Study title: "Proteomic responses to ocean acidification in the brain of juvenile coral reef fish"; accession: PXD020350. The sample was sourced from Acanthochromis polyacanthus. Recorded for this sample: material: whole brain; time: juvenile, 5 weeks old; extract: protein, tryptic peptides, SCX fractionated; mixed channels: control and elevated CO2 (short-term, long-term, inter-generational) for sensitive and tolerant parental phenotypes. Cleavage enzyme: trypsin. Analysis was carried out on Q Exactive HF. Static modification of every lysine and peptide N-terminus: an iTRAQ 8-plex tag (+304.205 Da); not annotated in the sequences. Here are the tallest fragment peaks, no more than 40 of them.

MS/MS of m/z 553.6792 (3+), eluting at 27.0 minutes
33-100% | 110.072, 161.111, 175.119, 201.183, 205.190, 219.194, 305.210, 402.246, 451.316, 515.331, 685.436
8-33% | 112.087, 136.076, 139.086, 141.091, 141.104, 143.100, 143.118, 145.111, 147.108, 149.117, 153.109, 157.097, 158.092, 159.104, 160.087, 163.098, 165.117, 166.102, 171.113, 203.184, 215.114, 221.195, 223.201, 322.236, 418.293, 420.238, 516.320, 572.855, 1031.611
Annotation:
| m/z | ion |
|---|---|
| 175.12 | y1 |
| 402.25 | y4 |
| 515.33 | y5 |
| 685.44 | y7 |
| 418.29 | b1 |
| 1031.61 | b7 |
| 572.86 | b8(2+) |
| 158.09 | y1-17 |
| 215.11 | y2-17 |
| 112.09 | imm(R-17) |
| 305.21 | whole tag |
Top hit: IRGETLGLIGLGR - 70%; IRGETLGIIGLGR - 30%
Mass alone cannot separate the I and L versions.